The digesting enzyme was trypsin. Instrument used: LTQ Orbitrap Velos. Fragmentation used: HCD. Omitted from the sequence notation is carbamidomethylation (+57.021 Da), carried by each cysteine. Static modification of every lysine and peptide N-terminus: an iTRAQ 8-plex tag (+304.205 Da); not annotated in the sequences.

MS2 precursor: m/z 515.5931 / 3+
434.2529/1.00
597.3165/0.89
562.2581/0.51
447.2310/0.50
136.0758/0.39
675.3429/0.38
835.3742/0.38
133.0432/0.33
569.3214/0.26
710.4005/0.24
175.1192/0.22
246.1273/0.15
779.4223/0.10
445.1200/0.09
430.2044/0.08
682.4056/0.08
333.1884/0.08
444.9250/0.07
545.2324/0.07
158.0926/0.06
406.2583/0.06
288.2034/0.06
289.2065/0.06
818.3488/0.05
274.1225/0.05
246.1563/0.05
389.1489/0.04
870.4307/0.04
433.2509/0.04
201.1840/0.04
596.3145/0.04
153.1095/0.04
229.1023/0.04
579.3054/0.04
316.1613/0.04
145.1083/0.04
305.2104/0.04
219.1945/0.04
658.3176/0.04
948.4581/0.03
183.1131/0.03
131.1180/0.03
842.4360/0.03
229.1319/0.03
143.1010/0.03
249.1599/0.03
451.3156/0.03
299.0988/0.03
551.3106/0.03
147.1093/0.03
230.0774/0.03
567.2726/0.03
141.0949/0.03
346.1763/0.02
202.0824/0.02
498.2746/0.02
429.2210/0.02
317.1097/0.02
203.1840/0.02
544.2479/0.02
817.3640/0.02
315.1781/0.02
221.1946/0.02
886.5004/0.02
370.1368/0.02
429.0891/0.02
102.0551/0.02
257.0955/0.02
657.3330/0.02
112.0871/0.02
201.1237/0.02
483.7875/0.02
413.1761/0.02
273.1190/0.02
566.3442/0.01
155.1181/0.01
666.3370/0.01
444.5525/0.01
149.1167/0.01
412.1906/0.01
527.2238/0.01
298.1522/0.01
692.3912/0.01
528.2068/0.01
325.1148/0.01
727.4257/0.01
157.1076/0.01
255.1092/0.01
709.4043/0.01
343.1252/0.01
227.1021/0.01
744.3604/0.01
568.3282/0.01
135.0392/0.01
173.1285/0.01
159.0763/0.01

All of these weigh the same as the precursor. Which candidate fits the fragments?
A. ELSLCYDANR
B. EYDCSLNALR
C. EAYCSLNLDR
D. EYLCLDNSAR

Option D, EYLCLDNSAR. Number of matched b and y ions: 2 for A, 5 for B, 2 for C and 12 for D.

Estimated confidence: confident
Assignments: 102.0551 -> Imm-E, 112.0871 -> Imm-R-NH3, 133.0432 -> Imm-C(cam), 136.0758 -> Imm-Y, 157.1076 -> y1-H2O, 158.0926 -> y1-NH3, 159.0763 -> SA internal, 175.1192 -> y1, 202.0824 -> NS internal, 229.1319 -> y2-NH3, 230.0774 -> DN internal, 246.1273 -> LC-CO internal, 246.1563 -> y2, 273.1190 -> y5-NH3++, 274.1225 -> LC internal, 299.0988 -> DNS-H2O internal, 305.2104 -> intact tag, 315.1781 -> y3-H2O, 316.1613 -> y3-NH3, 317.1097 -> DNS internal, 333.1884 -> y3, 389.1489 -> CLD internal, 406.2583 -> a1, 429.2210 -> y4-H2O, 430.2044 -> y4-NH3, 434.2529 -> b1, 447.2310 -> y4, 544.2479 -> y5-H2O, 545.2324 -> y5-NH3, 562.2581 -> y5, 569.3214 -> a2, 579.3054 -> b2-H2O, 597.3165 -> b2, 657.3330 -> y6-H2O, 658.3176 -> y6-NH3, 675.3429 -> y6, 682.4056 -> a3, 692.3912 -> b3-H2O, 710.4005 -> b3, 817.3640 -> y7-H2O, 818.3488 -> y7-NH3, 835.3742 -> y7, 842.4360 -> a4, 870.4307 -> b4, 948.4581 -> y8